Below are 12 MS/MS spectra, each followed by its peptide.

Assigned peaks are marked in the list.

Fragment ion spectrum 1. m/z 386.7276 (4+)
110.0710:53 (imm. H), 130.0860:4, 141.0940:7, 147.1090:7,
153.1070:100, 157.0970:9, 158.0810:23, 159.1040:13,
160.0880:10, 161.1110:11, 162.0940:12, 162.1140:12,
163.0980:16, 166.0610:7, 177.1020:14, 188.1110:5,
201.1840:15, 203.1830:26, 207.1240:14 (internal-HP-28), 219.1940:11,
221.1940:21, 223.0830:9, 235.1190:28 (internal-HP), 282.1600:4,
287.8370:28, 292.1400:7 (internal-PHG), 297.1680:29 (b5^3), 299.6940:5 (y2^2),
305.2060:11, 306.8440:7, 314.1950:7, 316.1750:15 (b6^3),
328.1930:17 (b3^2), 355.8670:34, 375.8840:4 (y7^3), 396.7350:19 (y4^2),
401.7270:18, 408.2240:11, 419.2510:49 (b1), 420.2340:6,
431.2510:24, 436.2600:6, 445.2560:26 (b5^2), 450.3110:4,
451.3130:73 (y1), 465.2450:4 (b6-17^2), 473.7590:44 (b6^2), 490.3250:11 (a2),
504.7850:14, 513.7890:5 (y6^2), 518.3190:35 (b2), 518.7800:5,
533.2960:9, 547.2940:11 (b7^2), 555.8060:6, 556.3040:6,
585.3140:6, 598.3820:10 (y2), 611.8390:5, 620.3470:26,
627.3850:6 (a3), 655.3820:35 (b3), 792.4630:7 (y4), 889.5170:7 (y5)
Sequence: [+304.2054]-NVHPHGFK[+304.2054] 99%
Modifications: an iTRAQ 8-plex tag on the N-terminus and an iTRAQ 8-plex tag on K8

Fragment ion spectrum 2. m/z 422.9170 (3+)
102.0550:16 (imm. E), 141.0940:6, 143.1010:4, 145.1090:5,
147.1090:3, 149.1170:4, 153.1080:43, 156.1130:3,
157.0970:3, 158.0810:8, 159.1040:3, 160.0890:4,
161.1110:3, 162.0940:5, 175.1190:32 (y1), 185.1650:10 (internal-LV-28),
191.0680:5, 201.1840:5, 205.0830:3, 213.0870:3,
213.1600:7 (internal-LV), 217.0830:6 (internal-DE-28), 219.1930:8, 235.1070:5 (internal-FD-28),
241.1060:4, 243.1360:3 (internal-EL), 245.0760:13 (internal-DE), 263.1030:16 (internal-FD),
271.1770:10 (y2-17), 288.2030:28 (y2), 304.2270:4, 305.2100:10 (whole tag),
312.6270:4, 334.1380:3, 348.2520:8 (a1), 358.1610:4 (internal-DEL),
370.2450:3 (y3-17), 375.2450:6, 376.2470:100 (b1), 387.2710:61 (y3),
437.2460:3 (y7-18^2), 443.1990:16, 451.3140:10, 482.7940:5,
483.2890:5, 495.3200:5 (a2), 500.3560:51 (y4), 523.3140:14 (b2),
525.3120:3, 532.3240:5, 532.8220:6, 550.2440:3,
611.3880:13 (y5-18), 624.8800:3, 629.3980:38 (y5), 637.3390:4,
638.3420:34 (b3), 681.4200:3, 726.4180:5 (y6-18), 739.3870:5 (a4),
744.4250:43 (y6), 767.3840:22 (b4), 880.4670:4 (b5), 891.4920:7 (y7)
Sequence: [+304.2054]-AFDELVLR 99%
Modifications: an iTRAQ 8-plex tag on the N-terminus

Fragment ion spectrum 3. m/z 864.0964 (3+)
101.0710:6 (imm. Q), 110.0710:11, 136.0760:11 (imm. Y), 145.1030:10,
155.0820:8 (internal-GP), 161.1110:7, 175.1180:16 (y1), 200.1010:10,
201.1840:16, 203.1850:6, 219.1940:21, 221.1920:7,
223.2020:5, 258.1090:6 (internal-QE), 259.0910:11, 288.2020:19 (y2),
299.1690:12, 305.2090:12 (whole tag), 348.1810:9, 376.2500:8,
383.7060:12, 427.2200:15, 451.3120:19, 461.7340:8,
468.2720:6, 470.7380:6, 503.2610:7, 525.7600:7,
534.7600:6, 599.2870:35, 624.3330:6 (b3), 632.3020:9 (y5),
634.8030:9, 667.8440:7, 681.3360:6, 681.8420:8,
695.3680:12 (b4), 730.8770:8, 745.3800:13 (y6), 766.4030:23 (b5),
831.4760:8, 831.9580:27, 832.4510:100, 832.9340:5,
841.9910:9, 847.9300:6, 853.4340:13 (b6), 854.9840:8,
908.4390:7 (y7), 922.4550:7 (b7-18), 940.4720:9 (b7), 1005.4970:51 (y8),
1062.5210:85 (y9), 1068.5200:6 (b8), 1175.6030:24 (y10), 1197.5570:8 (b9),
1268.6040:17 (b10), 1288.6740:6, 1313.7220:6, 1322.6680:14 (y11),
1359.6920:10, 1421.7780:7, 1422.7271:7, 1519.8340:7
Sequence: [+304.2054]-TM[+15.9949]AAASSQEAFLGPYLNDDLR 99%
Modifications: an iTRAQ 8-plex tag on the N-terminus and oxidation on M2

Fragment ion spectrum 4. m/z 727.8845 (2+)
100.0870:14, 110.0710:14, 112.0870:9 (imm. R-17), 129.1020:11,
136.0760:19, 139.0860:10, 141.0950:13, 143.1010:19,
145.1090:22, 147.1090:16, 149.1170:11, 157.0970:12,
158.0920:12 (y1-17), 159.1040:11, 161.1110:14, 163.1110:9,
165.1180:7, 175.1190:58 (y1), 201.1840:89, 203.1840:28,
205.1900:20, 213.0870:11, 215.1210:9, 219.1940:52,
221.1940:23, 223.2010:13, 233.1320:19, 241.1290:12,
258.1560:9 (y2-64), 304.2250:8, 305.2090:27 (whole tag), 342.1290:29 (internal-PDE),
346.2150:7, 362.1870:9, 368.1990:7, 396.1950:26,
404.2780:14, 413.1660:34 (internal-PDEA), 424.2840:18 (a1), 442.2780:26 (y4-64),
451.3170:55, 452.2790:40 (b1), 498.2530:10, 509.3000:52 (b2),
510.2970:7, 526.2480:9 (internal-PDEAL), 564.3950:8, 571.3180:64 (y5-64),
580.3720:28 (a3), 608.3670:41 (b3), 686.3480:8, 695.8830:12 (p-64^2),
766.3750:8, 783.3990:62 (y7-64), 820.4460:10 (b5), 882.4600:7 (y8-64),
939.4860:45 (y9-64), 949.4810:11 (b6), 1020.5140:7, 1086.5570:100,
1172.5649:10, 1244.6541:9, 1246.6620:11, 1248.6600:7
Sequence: [+304.2054]-FGVPDEALM[+15.9949]R 99%
Modifications: an iTRAQ 8-plex tag on the N-terminus and oxidation on M9

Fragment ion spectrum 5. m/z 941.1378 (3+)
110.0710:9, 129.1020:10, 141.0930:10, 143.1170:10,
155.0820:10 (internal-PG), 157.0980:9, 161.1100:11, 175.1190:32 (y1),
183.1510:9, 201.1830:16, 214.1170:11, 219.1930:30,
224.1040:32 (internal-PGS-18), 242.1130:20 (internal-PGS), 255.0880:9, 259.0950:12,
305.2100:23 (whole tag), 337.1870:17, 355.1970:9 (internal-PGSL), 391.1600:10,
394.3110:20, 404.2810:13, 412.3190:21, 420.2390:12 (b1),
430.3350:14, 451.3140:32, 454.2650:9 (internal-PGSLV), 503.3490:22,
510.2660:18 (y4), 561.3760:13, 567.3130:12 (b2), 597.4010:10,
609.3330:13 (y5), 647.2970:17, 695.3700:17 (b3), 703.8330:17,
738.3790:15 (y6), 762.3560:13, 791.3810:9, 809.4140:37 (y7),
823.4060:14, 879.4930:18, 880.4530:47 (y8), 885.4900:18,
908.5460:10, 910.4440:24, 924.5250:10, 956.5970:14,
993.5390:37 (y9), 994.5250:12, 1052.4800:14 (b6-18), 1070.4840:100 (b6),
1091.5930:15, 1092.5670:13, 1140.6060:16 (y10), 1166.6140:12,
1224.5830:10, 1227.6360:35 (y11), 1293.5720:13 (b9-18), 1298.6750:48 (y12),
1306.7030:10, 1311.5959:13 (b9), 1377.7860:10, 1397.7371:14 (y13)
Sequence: [+304.2054]-DFQQSC[+57.0215]PGSLVASFLAAEVFTSR 99%
Modifications: an iTRAQ 8-plex tag on the N-terminus and carbamidomethylation on C6

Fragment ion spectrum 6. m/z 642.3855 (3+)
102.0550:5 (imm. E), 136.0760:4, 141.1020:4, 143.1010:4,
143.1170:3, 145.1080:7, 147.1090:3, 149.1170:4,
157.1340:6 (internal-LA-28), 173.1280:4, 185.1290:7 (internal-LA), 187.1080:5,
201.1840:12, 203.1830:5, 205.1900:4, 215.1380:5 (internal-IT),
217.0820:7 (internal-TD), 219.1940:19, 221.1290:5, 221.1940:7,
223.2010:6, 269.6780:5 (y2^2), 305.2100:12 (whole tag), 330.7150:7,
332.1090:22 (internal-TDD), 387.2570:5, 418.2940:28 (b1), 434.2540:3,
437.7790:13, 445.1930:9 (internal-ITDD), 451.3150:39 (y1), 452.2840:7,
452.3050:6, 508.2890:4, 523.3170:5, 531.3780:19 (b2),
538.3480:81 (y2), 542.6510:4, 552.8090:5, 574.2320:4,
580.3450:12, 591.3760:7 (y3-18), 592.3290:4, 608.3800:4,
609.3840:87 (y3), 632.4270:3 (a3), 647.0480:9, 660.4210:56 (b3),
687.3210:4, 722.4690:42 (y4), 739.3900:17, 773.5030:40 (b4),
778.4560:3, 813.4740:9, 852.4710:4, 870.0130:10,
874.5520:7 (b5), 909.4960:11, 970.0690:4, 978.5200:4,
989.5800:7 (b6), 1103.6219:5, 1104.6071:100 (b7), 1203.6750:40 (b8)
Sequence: [+304.2054]-ILEITDDVLASK[+304.2054] 99%
Modifications: an iTRAQ 8-plex tag on the N-terminus and an iTRAQ 8-plex tag on K12

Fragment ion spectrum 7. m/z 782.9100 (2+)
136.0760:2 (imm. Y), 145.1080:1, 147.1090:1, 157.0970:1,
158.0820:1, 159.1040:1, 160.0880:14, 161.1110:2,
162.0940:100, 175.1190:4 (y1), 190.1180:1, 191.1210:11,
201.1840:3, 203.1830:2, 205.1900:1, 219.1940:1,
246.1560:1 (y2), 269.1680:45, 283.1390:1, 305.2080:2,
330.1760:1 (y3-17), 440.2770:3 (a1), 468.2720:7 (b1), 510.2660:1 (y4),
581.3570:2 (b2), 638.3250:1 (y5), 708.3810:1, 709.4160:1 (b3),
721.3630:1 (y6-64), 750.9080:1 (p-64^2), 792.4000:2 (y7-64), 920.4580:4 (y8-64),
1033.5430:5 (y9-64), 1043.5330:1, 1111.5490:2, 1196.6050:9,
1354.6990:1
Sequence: [+304.2054]-YIQAM[+15.9949]QYTAR 90%
Modifications: an iTRAQ 8-plex tag on the N-terminus and oxidation on M5

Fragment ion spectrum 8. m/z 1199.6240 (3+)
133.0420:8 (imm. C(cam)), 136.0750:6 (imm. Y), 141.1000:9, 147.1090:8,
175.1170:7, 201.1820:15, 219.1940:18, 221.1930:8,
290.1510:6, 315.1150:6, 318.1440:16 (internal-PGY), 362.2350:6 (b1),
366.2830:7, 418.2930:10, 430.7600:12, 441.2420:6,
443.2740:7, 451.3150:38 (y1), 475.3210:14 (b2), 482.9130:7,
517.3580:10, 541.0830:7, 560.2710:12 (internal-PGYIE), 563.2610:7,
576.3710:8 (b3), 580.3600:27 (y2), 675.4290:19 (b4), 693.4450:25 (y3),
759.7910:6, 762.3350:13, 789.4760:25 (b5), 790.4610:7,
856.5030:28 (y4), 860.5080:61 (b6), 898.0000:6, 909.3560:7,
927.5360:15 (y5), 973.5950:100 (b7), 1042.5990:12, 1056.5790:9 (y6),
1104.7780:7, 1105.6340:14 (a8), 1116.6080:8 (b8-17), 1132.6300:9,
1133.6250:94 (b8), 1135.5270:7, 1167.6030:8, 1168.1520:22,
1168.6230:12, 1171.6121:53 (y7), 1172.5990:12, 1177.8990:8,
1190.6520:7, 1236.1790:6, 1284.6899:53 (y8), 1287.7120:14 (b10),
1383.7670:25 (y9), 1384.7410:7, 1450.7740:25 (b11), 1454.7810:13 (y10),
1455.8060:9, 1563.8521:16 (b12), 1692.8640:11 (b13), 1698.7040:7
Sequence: [+304.2054]-GITVNAIC[+57.0215]PGYIESDM[+15.9949]TAVLDEAYLEK[+304.2054] 99%
Modifications: an iTRAQ 8-plex tag on the N-terminus, carbamidomethylation on C8, oxidation on M16 and an iTRAQ 8-plex tag on K27

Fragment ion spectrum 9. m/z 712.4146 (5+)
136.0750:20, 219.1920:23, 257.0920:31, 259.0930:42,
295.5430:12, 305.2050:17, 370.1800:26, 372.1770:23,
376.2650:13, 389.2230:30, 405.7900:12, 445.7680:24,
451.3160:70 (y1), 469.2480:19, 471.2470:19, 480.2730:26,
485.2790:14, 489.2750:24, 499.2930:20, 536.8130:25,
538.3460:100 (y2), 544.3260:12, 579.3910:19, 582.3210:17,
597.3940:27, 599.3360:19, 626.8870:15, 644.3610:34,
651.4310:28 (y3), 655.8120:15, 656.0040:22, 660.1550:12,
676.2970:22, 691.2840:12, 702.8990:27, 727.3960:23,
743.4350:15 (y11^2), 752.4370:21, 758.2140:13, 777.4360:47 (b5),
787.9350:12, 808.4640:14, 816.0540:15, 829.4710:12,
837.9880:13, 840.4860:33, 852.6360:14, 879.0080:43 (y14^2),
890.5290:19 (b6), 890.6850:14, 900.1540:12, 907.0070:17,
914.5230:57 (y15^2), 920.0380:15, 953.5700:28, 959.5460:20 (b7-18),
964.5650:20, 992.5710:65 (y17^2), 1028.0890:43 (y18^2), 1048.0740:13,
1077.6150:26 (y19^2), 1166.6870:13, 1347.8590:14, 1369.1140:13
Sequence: [+304.2054]-STNIGISLASGVVAGVASAIISHPADTLLSK[+304.2054] 90%
Modifications: an iTRAQ 8-plex tag on the N-terminus and an iTRAQ 8-plex tag on K31

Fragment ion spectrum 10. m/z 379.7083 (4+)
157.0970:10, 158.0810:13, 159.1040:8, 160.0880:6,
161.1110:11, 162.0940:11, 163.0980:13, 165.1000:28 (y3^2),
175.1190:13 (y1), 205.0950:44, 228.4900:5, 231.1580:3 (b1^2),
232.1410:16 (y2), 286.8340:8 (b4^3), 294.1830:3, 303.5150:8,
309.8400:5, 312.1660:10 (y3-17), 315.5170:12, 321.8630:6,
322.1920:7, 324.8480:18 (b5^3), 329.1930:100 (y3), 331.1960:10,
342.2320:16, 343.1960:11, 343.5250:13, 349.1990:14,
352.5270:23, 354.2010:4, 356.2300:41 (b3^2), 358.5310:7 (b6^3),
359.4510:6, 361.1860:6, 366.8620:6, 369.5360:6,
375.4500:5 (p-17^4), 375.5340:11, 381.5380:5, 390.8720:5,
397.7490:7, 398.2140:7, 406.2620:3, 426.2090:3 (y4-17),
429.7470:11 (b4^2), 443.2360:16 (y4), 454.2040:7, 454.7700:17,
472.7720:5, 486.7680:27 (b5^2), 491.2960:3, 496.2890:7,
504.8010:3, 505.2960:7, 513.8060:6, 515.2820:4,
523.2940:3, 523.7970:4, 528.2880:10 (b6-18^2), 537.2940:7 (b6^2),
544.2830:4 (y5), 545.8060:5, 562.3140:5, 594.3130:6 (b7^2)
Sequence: [+304.2054]-RLHM[+15.9949]NTNPGR 99%
Modifications: an iTRAQ 8-plex tag on the N-terminus and oxidation on M4

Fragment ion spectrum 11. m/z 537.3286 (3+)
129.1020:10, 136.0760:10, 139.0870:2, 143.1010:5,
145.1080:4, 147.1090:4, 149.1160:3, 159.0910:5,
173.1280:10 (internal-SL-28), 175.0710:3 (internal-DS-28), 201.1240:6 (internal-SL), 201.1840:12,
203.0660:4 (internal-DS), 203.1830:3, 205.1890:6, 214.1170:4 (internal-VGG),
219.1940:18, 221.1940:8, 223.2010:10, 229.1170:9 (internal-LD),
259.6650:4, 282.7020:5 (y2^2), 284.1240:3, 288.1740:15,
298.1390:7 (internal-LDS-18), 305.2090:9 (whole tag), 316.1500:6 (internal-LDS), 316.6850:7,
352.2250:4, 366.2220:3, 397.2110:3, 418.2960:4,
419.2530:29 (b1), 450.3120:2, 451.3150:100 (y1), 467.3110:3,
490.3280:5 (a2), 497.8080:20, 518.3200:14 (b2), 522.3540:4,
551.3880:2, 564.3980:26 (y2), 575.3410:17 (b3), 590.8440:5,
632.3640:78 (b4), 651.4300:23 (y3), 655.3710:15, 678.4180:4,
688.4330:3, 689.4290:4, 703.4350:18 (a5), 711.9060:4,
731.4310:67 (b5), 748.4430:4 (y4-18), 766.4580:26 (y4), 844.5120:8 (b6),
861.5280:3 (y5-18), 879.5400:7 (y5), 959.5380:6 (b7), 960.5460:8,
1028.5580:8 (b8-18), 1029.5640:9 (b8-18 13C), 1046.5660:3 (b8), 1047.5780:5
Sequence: [+304.2054]-NVGGVLDSLK[+304.2054] 99%
Modifications: an iTRAQ 8-plex tag on the N-terminus and an iTRAQ 8-plex tag on K10

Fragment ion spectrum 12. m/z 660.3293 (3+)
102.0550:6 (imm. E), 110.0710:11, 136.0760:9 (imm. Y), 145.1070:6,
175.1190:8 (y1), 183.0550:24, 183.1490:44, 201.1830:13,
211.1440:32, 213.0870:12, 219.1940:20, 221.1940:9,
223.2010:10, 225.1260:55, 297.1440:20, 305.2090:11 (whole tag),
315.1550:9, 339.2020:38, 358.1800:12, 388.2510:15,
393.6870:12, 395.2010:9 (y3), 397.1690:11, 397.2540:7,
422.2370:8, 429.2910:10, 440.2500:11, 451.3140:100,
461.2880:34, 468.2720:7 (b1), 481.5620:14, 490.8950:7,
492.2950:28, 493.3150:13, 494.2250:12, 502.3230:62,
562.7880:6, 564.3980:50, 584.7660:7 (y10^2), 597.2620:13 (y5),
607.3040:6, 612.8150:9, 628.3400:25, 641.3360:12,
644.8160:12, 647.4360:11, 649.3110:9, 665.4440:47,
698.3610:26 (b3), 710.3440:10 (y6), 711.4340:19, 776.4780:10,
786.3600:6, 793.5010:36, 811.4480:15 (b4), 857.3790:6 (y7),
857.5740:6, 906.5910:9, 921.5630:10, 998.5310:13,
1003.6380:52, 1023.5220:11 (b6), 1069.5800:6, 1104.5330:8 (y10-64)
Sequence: [+304.2054]-YTELPDVM[+15.9949]ISDYGR 90%
Modifications: an iTRAQ 8-plex tag on the N-terminus and oxidation on M8

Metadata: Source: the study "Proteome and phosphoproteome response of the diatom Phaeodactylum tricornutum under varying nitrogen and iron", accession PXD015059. The sample was taken from Phaeodactylum tricornutum. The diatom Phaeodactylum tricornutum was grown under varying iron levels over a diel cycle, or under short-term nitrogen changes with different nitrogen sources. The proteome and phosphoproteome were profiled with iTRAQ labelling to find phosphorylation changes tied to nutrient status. Cleaved with trypsin. The instrument used was LTQ Orbitrap Velos.